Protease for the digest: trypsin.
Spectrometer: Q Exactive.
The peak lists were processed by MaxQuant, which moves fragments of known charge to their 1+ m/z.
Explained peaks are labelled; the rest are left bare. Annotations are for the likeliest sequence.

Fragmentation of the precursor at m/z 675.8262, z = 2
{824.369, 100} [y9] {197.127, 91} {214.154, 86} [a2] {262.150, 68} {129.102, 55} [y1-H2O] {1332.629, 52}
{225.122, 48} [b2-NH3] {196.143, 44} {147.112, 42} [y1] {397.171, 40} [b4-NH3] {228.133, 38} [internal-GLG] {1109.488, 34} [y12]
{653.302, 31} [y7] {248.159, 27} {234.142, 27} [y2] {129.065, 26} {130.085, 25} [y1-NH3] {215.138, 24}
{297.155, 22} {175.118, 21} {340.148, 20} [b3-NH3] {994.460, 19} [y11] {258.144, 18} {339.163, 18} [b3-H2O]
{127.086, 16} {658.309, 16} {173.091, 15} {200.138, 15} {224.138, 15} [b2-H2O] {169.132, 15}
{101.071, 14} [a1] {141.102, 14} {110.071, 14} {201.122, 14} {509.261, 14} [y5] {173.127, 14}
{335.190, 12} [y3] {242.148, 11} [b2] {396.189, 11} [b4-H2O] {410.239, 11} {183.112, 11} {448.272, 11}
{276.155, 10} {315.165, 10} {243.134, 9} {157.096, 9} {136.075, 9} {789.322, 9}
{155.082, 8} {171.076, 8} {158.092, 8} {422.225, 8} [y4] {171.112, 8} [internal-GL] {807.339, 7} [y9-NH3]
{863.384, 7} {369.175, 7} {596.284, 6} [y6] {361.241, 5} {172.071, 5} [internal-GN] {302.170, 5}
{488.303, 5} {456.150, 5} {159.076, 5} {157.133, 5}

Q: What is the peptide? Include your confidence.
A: QIDGLGNGSSSTSK
Confidence: near certain, 99%

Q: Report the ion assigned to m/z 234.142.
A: It is y2 at m/z 234.142: the last 2 residues (SK), charge 1+.

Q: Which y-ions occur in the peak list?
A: y1, y2, y3, y4, y5, y6, y7, y9, y11 and y12.

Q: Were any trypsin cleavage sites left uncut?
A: None present.